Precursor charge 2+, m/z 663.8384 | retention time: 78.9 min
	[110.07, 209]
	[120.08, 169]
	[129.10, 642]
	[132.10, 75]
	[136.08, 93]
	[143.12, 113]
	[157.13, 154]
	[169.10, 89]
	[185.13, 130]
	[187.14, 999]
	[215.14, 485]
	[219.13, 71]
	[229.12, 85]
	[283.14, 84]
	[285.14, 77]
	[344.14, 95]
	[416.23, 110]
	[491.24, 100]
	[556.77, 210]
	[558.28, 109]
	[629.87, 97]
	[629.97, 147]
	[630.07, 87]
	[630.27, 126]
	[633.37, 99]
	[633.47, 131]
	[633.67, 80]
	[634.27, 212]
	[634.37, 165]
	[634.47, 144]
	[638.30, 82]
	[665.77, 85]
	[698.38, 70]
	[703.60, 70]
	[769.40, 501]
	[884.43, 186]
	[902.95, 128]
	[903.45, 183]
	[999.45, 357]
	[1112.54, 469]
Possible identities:
1. TLLDDPANAHFI: very high
Theoretical neutral mass: 1325.6616 Da
Error: +0.5 ppm
Matched intensity: 60%
Bonds covered: 6 of 11
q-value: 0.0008
Fragment assignments:
	[110.07, 209] immonium H
	[120.08, 169] immonium F
	[129.10, 642] ?
	[132.10, 75] y_1
	[136.08, 93] ?
	[143.12, 113] ?
	[157.13, 154] ?
	[169.10, 89] internal PA
	[185.13, 130] ?
	[187.14, 999] a_2
	[215.14, 485] b_2
	[219.13, 71] ?
	[229.12, 85] internal LD
	[283.14, 84] internal PAN
	[285.14, 77] internal HF
	[344.14, 95] internal LDD
	[416.23, 110] y_3
	[491.24, 100] internal PANAH
	[556.77, 210] y_10^2
	[558.28, 109] b_5
	[629.87, 97] ?
	[629.97, 147] ?
	[630.07, 87] ?
	[630.27, 126] ?
	[633.37, 99] ?
	[633.47, 131] ?
	[633.67, 80] ?
	[634.27, 212] ?
	[634.37, 165] ?
	[634.47, 144] ?
	[638.30, 82] internal PANAHF
	[665.77, 85] ?
	[698.38, 70] ?
	[703.60, 70] ?
	[769.40, 501] y_7
	[884.43, 186] y_8
	[902.95, 128] ?
	[903.45, 183] ?
	[999.45, 357] y_9
	[1112.54, 469] y_10

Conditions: The sample comes from Homo sapiens. Sample conditions: run type: fraction series; strain: SK-N-MC expressing HLA-A*02:01; material: cells; health: Ewing sarcoma; treatment: interferon gamma; dose: 100 IU/mL; time: 24 h; extract: HLA class I peptides (bb7.2 immunoprecipitation); fraction: 6. Undigested sample; no protease applied. Note that the data were acquired on Orbitrap Fusion with HCD fragmentation.